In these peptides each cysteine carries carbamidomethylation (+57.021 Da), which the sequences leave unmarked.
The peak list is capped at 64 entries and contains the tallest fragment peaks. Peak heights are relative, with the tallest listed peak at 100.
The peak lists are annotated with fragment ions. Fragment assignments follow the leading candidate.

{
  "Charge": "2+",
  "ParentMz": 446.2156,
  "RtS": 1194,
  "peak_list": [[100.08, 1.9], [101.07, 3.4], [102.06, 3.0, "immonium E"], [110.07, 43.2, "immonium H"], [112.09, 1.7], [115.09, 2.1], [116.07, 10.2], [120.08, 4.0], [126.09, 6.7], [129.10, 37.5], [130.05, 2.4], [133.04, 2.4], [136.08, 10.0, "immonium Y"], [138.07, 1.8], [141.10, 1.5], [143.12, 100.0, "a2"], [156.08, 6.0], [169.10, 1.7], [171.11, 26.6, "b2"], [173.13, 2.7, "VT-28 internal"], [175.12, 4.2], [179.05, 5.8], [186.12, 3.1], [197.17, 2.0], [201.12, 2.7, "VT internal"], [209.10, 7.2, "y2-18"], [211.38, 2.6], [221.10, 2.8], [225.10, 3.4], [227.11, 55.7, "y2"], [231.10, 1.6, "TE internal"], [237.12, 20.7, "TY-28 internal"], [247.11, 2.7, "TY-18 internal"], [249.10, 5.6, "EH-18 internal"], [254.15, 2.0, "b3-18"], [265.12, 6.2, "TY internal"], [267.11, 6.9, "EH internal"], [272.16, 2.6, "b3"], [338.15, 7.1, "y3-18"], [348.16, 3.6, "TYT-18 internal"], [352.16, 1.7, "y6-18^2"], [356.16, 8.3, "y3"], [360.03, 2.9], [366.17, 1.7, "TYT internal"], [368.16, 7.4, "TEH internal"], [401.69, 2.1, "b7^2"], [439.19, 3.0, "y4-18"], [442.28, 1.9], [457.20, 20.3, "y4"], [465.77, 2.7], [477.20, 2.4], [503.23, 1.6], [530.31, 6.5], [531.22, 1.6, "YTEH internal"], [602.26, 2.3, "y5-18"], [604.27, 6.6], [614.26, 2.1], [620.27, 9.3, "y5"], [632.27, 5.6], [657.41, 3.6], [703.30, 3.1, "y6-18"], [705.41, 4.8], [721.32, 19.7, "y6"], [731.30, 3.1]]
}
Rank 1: AVTYTEHA (firm, 99%)
Precursor error: +3.6 ppm | Share of listed intensity explained: 72% | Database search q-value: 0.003 | Cleavage: one end was not made by the enzyme

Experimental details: The sample material stems from Macrostomum lignano. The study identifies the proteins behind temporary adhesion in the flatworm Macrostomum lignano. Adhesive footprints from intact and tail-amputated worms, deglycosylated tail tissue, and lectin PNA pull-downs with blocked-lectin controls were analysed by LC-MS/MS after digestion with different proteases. Recorded for this sample: strain: DV1; material: tail tissue; extract: deglycosylated. enzyme=Lys-N. Fragmentation: HCD; instrument: Q Exactive.